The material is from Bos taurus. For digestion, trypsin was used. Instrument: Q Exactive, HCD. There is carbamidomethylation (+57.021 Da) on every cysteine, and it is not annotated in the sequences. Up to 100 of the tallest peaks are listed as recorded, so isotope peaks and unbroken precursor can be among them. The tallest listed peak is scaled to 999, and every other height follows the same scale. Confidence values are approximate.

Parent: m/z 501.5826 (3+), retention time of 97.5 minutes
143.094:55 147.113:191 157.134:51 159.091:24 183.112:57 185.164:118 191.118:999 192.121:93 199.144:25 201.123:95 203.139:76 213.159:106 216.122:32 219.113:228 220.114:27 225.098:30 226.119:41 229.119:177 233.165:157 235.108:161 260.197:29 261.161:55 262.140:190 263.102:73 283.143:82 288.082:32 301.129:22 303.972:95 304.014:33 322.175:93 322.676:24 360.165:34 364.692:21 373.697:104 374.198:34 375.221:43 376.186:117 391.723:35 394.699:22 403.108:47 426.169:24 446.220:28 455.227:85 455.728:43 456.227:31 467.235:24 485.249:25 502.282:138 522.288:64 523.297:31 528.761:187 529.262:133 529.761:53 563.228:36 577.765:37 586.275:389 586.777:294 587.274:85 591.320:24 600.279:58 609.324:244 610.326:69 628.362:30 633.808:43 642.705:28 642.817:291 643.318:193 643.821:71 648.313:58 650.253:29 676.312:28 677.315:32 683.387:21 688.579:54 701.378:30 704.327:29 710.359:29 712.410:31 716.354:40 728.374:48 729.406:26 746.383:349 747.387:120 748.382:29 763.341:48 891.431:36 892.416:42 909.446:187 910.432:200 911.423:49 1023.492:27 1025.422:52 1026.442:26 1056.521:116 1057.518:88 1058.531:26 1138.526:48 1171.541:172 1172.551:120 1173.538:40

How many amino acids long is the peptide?
Length: 12 residues.

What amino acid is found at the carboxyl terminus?
Lysine, K.

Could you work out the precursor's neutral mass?
1501.726 Da = 3 × (m/z − 1.00728).

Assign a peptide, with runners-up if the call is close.
  AFIDFYHSFLDK - high, 99%

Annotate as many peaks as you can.
y1+ +K = 147.113; y2+ +D = 262.140; y3+ +L = 375.221; y4+ +F = 522.288; y5+ +S = 609.324; y6+ +H = 746.383; y6++ = 373.697; y7+ +Y = 909.446; y7++ = 455.227; y8+ +F = 1056.521; y8++ = 528.761; y9+ +D = 1171.541; y9++ = 586.275; y10++ +I = 642.817; y11++ +F = 716.354; b2+ +AF = 219.113; y6-H2O+ = 728.374; y6-H2O++ = 364.692; y7-H2O+ = 891.431; y7-NH3+ = 892.416; y7-H2O++ = 446.220; y9-NH3++ = 577.765; y10-H2O++ = 633.808; a2+ = 191.118; internal ID-CO = 201.123; internal HS = 225.098; internal ID = 229.119; internal FI-CO = 233.165; internal SF = 235.108; internal FI = 261.161; internal DF = 263.102; internal YH = 301.129; internal FID = 376.186; internal DFY = 426.169; internal HSFL = 485.249; internal DFYH = 563.228; a2+ isotope = 192.121; b2+ isotope = 220.114; y6++ isotope = 374.198; y7++ isotope = 455.728; y7++ 2nd isotope = 456.227; y8++ isotope = 529.262; y8++ 2nd isotope = 529.761; y9++ isotope = 586.777; y9++ 2nd isotope = 587.274; y5+ isotope = 610.326; y10++ isotope = 643.318; y10++ 2nd isotope = 643.821; y6+ isotope = 747.387; y8+ isotope = 1057.518; y9+ isotope = 1172.551

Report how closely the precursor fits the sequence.
Theoretical m/z = 501.5820, thus error = +1.2 ppm.

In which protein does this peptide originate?
Rho guanine nucleotide exchange factor 1 (ARHGEF1, A0AAA9TE39), residues 223 to 234.

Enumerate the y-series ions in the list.
y1, y2, y3, y4, y5, y6, y7, y8, y9, y10 and y11.